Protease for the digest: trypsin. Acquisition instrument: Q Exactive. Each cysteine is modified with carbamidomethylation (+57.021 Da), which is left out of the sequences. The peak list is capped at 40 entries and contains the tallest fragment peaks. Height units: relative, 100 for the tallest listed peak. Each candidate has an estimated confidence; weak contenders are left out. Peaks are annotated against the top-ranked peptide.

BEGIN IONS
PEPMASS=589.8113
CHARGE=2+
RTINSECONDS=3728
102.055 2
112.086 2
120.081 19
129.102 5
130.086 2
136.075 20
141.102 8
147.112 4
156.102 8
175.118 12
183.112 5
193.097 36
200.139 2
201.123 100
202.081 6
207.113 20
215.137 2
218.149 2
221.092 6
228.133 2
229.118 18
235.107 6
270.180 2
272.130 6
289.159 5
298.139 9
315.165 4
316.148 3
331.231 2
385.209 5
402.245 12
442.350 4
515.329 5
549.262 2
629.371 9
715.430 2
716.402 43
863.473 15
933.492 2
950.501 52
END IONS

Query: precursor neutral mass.
The value is 1177.608 Da, the product of (m/z − 1.00728) and 2.

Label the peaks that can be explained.
| m/z | ion |
|---|---|
| 201.123 | a2 |
| 950.501 | y8 |
| 716.402 | y6 |
| 207.113 | int(SF-CO) |
| 120.081 | immonium F |
| 229.118 | b2 |
| 863.473 | y7 |
| 175.118 | y1 |
| 402.245 | y3 |
| 298.139 | b3-H2O |
| 629.371 | y5 |
| 202.081 | int(SN) |
| 235.107 | int(SF) |
| 515.329 | y4 |
| 289.159 | y2 |
| 315.165 | int(SNI) |
| 316.148 | b3 |
| 112.086 | immonium R-NH3 |
| 228.133 | int(NI) |
| 200.139 | int(NI-CO) |

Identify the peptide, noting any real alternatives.
  DISFSNIINR [99%]

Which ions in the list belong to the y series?
y1, y2, y3, y4, y5, y6, y7 and y8.

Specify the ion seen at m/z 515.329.
Identity of m/z 515.329: y4 - the last 4 residues (IINR), charge 1+.